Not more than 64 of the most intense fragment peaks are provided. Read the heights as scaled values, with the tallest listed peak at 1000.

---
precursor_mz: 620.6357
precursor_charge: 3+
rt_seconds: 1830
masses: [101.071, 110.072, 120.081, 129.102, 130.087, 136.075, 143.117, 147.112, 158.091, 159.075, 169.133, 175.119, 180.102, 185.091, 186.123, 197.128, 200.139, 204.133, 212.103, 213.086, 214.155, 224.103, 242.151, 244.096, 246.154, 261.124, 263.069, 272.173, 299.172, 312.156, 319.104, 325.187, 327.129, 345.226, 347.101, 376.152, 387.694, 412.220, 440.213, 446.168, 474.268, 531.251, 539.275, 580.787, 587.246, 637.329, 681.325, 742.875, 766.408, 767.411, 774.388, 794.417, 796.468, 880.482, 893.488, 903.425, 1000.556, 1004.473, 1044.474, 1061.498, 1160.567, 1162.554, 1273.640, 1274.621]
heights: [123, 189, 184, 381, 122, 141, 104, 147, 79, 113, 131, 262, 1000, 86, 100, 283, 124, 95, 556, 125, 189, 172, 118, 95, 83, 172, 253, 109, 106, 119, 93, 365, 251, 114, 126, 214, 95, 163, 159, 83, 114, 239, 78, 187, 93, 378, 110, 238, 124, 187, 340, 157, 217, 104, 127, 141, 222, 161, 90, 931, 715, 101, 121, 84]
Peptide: IM[Oxidation]DPNIVGTEHYEVAR 99%
Modified residues: oxidation on M2 | Precursor error: -1.7 ppm | Bonds covered: 13 of 15 | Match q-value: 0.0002 | Measured neutral mass: 1858.885 Da
Assigned peaks: 110.072 is immonium H, 136.075 is immonium Y, 158.091 is y_1-NH3, 159.075 is internal GT, 175.119 is y_1, 185.091 is internal DP-CO, 197.128 is b_2-CH4SO, 212.103 is internal PN, 213.086 is internal DP, 246.154 is y_2, 261.124 is b_2, 263.069 is internal M[Oxidation]D, 312.156 is b_3-CH4SO, 325.187 is internal PNI, 327.129 is internal DPN, 345.226 is y_3, 376.152 is b_3, 387.694 is y_6 2+, 440.213 is internal DPNI, 474.268 is y_4, 531.251 is y_9 2+, 580.787 is y_10 2+, 587.246 is b_5, 637.329 is y_5, 742.875 is y_13 2+, 774.388 is y_6, 903.425 is y_7, 1004.473 is y_8, 1044.474 is y_9-NH3, 1061.498 is y_9, 1160.567 is y_10, 1273.640 is y_11

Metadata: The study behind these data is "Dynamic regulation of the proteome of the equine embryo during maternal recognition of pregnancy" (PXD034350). The sample derives from Equus caballus. Conditions of this sample: material: embryo (conceptus). Enzyme used for proteolysis: trypsin. Run on Q Exactive HF, fragmented with HCD.